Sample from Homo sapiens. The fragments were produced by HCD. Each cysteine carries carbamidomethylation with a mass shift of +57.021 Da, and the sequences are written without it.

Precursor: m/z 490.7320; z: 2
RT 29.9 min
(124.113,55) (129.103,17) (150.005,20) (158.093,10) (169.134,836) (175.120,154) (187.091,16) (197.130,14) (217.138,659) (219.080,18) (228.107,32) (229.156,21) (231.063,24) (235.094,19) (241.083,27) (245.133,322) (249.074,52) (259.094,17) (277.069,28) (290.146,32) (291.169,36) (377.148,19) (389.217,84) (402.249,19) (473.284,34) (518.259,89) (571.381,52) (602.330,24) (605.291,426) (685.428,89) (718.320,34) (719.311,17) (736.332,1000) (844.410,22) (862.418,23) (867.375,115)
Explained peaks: 158.093 -> y1-NH3, 175.120 -> y1, 217.138 -> a2, 219.080 -> int. MS, 245.133 -> b2, 290.146 -> y2, 389.217 -> y3, 518.259 -> y4, 605.291 -> y5, 718.320 -> y6-H2O, 719.311 -> y6-NH3, 736.332 -> y6, 867.375 -> y7
Best hit: LMMSEVDR
Probability correct: 0.99
Chemical formula: C39H69N11O14S2
Theoretical neutral mass: 979.4467 Da
Mass error: +2.8 ppm
From protein: Disabled homolog 2-interacting protein (DAB2IP, Q5VWQ8)
Protein positions: 396-403
Protein's organism: Homo sapiens